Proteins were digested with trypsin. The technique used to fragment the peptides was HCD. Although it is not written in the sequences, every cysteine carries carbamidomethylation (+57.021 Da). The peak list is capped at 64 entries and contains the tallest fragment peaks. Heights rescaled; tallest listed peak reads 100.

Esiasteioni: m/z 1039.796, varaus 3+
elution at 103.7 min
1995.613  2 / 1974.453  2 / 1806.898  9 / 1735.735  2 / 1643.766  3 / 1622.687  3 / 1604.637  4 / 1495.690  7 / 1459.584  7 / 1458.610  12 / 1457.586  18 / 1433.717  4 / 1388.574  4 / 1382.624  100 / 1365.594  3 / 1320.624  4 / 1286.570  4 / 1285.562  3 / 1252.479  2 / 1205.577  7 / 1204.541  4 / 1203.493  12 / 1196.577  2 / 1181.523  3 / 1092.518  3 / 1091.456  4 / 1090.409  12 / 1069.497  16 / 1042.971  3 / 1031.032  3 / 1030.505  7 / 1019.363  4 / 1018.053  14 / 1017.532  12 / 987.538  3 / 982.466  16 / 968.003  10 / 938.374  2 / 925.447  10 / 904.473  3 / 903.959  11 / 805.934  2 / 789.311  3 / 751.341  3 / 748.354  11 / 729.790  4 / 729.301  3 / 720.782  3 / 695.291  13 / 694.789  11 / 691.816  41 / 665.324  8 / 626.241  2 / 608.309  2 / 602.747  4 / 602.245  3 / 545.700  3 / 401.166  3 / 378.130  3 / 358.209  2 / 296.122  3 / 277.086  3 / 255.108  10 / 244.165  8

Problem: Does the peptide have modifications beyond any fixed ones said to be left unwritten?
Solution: Yes, the peptide is modified: oxidation on M1.

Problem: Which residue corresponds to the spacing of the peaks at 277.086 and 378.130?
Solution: For a gap of 101.044, the match is threonine (T), with residue mass 101.048.

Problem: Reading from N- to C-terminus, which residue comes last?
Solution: Lysine (K)

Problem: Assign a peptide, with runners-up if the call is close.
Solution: M[Oxidation]ETTFYDDALNASFLPSESGPYGYSNPK (0.99)

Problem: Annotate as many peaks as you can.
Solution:
ion	m/z
y13	1382.624
y13(2+)	691.816
b13-H2O	1457.586
y10	1069.497
y9	982.466
b9	1090.409
b10	1203.493
y14(2+)	748.354
y8	925.447
y2	244.165
y6	665.324
y14	1495.690
b8	1019.363
b12	1388.574
y12 iso1	1286.570
b14-H2O	1604.637
y12	1285.562
y13-NH3	1365.594
b6	789.311
b2	277.086
int(PSES)	401.166
y11-NH3	1181.523
b14	1622.687
b3	378.130
y3	358.209
y5	608.309
b15	1735.735
b5	626.241

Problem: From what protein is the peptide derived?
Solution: Transcription factor Jun (JUN, P05412), residues 5 to 32.

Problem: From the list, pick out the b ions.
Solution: b2, b3, b5, b6, b8, b9, b10, b12, b14 and b15.